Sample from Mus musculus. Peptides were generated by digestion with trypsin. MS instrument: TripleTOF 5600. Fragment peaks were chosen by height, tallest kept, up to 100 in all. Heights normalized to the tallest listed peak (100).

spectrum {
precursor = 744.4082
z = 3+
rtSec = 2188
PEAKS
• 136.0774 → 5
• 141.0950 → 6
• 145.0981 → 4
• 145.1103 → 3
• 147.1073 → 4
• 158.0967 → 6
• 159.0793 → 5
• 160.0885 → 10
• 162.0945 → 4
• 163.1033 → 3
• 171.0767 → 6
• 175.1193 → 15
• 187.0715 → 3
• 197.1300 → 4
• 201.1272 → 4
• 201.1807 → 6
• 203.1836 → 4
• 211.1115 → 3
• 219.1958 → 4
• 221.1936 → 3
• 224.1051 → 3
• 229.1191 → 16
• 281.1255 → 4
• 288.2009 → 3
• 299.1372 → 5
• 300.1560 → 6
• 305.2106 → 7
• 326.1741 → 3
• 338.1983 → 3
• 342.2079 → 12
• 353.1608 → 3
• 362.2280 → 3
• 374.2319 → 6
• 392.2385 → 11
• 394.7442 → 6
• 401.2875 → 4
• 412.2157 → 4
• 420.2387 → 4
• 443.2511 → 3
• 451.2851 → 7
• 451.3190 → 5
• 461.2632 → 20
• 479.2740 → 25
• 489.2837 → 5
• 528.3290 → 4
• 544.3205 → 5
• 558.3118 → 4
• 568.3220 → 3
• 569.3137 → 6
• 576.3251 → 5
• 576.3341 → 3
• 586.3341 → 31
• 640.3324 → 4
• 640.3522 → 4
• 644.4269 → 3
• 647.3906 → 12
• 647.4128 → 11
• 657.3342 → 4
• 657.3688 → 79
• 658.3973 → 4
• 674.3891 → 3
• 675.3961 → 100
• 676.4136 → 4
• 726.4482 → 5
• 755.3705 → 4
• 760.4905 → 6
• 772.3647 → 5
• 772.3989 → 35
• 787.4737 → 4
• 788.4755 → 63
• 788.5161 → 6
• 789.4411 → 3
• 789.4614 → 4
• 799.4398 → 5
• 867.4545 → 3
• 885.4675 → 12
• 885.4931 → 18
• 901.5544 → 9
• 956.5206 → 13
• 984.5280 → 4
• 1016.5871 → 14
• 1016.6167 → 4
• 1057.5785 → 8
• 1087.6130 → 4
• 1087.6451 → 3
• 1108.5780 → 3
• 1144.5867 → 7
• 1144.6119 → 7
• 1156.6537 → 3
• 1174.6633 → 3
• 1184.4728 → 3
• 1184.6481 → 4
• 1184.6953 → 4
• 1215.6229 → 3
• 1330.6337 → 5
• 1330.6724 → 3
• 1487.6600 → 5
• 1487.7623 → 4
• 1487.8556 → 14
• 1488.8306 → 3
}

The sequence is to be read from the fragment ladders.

Precursor: m/z 744.4082; charge: 3+; neutral mass: 2230.203 Da.

y ions, from the C-terminus, starting at water plus a proton (19.018):
y1 175.1193: +156.1015 = R
y2 288.2009: +113.0816 = L/I
y4 489.2837: +201.0828 = possibly N + S
y5 586.3341: +97.0504 = P
y6 657.3688: +71.0347 = A
y7 772.3989: +115.0301 = D
y8 885.4675: +113.0686 = L/I
y9 956.5206: +71.0531 = A
y10 1057.5785: +101.0579 = T
y 1330.6724: +273.0939 = possibly S + W
From the last y ion up to MH+: 900.54 = a gap of unknown composition

b series read N-terminus first; origin at a proton (1.007):
b1 392.2385: +391.2312 = S with the terminal +304.21
b2 479.2740: +87.0355 = S
b3 576.3251: +97.0511 = P
b4 675.3961: +99.0710 = V
b5 788.4755: +113.0794 = L/I
b6 901.5544: +113.0789 = L/I
b7 1016.5871: +115.0327 = D
b9 1174.6633: +158.0762 = possibly A + S, or G + T

The steps fix [+304.2054]-SSPVLLD[158.0762]TALDAP[201.0828]LR, where a mass stands for residues that they leave open. I and L are not distinguished.

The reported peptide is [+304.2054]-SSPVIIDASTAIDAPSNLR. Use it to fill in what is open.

AS accounts for the 158.0762 gap (calc. 158.069).
SN accounts for the 201.0828 gap (calc. 201.075).
Whole peptide: calculated 2230.211 Da, measured 2230.203.

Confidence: very high
What each peak is: y1+ = 175.1193, y2+ = 288.2009, y4+ = 489.2837, y5+ = 586.3341, y6+ = 657.3688, y7+ = 772.3989, y8+ = 885.4675, y8++ = 443.2511, y9+ = 956.5206, y10+ = 1057.5785, y11+ = 1144.5867, y12+ = 1215.6229, y13+ = 1330.6724, b1+ = 392.2385, b2+ = 479.2740, b3+ = 576.3251, b4+ = 675.3961, b5+ = 788.4755, b6+ = 901.5544, b7+ = 1016.5871, b8+ = 1087.6451, b9+ = 1174.6633, y5-H2O+ = 568.3220, y5-NH3+ = 569.3137, y6-NH3+ = 640.3324, y7-NH3+ = 755.3705, y8-H2O+ = 867.4545, b2-H2O+ = 461.2632, b3-H2O+ = 558.3118, b9-H2O+ = 1156.6537, a2+ = 451.2851, a5+ = 760.4905, internal DA = 187.0715, internal PV = 197.1300, internal ID = 229.1191, internal PSN-H2O = 281.1255, internal PSN = 299.1372, internal IDA = 300.1560, internal PSNL = 412.2157, intact tag = 305.2106